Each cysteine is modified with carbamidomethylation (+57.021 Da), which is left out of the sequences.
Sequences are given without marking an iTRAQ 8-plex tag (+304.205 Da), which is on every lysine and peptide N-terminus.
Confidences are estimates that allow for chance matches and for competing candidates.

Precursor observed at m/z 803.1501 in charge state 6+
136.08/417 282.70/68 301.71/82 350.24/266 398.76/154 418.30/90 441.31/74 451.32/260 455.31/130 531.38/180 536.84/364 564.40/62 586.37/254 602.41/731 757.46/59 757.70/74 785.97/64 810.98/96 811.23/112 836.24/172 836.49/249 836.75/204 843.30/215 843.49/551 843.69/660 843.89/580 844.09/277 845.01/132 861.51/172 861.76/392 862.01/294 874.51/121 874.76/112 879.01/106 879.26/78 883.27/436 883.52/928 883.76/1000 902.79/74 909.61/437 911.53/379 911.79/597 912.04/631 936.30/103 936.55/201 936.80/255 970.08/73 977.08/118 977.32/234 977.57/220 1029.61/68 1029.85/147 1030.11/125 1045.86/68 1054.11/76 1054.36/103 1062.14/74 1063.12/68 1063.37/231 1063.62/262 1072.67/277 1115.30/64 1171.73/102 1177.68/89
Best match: LIAPPIYVLSTTTLDKDAGIALLHSAIDAIRDVIALK [probable]
Molecular formula: C200[13C]21H374N53[15N]3O61
Theoretical neutral mass: 4812.8501 Da
Precursor error: +1.4 ppm
Protein match: S1 motif domain-containing protein (PTTT1_LOCUS52902, A0A8J9X8M4)
Observed mass: 4812.857 Da
Order taken from the database: P4-I6, L9-I20, A21-L22, L23-H24, S25-A35
Matched peaks:
  602.41 b3
  909.61 b6
  136.08 immonium Y
  1072.67 b7
  451.32 y1
  836.49 y13-NH3²⁺
  531.38 b2
  845.01 y13²⁺
  1171.73 b8
  418.30 b1
  1062.14 y17²⁺
  970.08 y15²⁺
  282.70 y2²⁺
  564.40 y2
  757.46 y11-NH3²⁺

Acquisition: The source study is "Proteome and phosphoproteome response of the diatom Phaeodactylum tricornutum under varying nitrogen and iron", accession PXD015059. Taxon: Phaeodactylum tricornutum. Sample conditions: material: cells. The protein sample was treated with trypsin for digestion. Acquisition was done on LTQ Orbitrap Velos.